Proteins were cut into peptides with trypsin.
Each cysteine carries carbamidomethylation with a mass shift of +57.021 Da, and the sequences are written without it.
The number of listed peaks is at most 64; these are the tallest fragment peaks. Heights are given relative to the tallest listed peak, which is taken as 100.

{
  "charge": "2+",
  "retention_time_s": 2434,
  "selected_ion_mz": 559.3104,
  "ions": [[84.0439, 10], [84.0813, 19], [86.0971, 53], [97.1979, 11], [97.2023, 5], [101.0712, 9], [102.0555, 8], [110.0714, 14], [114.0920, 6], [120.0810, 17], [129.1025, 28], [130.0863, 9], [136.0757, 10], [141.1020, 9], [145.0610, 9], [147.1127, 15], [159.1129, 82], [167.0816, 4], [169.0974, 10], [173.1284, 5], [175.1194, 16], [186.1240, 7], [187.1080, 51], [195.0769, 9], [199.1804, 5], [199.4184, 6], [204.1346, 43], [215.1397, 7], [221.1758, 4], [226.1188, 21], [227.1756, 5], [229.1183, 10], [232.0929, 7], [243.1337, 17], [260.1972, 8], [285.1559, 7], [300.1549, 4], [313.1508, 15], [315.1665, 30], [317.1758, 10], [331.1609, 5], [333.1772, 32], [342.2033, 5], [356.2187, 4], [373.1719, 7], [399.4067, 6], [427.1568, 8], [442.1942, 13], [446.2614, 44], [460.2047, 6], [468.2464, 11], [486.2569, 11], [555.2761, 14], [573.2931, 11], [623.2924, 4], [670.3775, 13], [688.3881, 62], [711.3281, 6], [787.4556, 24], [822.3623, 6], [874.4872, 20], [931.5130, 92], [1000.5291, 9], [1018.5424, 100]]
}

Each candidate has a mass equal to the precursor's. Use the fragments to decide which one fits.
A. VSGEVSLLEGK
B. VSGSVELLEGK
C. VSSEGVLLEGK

Candidate B.

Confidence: 0.99
Fragment annotation:
84.0439 → imm. E-H2O
84.0813 → imm. K-NH3
86.0971 → imm. L/I
102.0555 → imm. E
129.1025 → y1-H2O
130.0863 → y1-NH3
145.0610 → internal SG
147.1127 → y1
159.1129 → a2
169.0974 → b2-H2O
186.1240 → y2-H2O
187.1080 → b2
199.1804 → internal LL-CO
204.1346 → y2
215.1397 → internal EL-CO
226.1188 → b3-H2O
227.1756 → internal LL
229.1183 → internal VE
232.0929 → internal SGS
243.1337 → internal EL
300.1549 → internal LEG
313.1508 → b4-H2O
315.1665 → y3-H2O
331.1609 → b4
333.1772 → y3
342.2033 → internal VEL
356.2187 → internal ELL
373.1719 → internal GSVE
446.2614 → y4
670.3775 → y6-H2O
688.3881 → y6
787.4556 → y7
874.4872 → y8
931.5130 → y9
1000.5291 → y10-H2O
1018.5424 → y10